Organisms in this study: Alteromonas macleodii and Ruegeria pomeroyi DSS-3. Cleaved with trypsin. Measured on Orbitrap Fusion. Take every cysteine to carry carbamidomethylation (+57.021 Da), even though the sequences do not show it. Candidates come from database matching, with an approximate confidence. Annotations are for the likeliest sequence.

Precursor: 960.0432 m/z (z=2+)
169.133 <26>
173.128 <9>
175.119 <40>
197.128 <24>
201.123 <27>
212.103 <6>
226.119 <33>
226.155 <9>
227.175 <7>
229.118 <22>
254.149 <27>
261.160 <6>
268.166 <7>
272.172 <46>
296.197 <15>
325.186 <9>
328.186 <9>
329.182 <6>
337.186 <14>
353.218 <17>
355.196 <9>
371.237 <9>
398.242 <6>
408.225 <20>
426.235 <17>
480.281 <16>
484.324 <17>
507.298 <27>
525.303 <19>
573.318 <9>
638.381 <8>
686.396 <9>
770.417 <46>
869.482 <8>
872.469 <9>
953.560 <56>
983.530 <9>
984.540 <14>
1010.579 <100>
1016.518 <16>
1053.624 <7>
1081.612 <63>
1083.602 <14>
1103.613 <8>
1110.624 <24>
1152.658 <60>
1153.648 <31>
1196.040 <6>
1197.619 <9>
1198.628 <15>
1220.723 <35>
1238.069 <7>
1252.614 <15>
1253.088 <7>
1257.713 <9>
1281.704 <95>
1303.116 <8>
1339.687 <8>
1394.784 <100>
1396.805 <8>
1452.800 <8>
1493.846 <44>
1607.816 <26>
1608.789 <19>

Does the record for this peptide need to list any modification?
No reportable modification.

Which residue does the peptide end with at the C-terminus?
Arginine, written R.

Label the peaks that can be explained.
169.133 [int. PV-CO] | 175.119 [y1] | 197.128 [int. PV] | 212.103 [b3-H2O] | 226.119 [int. AGP] | 227.175 [int. LL] | 254.149 [int. GPV] | 268.166 [int. PGL] | 272.172 [y2] | 296.197 [int. PVV] | 325.186 [int. GPGL] | 353.218 [int. GPVV] | 355.196 [int. TGPV] | 371.237 [y3] | 398.242 [a5] | 408.225 [b5-H2O] | 426.235 [b5] | 507.298 [b6-H2O] | 525.303 [b6] | 573.318 [y5] | 638.381 [b7] | 686.396 [y6] | 953.560 [y9] | 1010.579 [y10] | 1081.612 [y11] | 1152.658 [y12] | 1281.704 [y13] | 1394.784 [y14] | 1493.846 [y15]

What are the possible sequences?
ATGPVVIEAAGPGLLAMVPR, 99%

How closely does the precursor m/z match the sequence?
The mass error is +0.4 ppm, as the calculated m/z is 960.0428.

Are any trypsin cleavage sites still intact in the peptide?
Zero missed sites.